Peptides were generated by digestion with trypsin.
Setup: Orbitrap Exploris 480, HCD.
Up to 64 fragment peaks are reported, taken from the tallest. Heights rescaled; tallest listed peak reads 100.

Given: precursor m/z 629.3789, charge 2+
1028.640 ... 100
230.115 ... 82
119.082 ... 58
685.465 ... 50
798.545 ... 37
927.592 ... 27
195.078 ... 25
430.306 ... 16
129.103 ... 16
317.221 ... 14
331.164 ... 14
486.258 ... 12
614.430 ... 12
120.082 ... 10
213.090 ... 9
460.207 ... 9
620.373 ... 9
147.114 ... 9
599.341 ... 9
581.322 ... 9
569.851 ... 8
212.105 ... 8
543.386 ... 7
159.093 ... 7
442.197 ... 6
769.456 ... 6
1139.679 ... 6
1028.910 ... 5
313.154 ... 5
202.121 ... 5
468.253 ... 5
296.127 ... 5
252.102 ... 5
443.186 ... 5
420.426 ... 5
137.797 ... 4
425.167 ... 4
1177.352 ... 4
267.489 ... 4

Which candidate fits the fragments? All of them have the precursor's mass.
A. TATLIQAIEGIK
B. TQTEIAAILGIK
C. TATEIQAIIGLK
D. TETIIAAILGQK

Answer: B
Per candidate, the matched b and y ions number 2 for A, 12 for B, 5 for C and 1 for D.

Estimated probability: 99%
Ion assignments:
y1-18	129.103
y1	147.114
a2	202.121
b2-18	212.105
b2-17	213.090
b2	230.115
b3-18	313.154
y3	317.221
b3	331.164
y4	430.306
b4-18	442.197
b4	460.207
y5	543.386
y11-18^2+	569.851
y6	614.430
precursor-18^2+	620.373
y7	685.465
y8	798.545
y9	927.592
y10	1028.640
y11-17	1139.679